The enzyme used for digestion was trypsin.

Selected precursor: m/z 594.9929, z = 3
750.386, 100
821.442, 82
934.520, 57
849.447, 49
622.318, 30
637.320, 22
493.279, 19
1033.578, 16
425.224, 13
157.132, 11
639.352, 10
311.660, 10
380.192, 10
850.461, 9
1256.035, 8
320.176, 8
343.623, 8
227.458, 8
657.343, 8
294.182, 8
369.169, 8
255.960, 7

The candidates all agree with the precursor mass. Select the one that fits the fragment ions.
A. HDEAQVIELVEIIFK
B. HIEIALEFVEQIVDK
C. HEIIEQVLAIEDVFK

Chosen: C (HEIIEQVLAIEDVFK). Number of matched b and y ions: 1 for A, 2 for B and 12 for C.

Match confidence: 0.99
Identified fragments: 294.182: y2; 311.660: b5^2; 380.192: b3; 425.224: b7^2; 493.279: b4; 622.318: b5; 637.320: y5; 750.386: b6; 821.442: y7; 849.447: b7; 934.520: y8; 1033.578: b9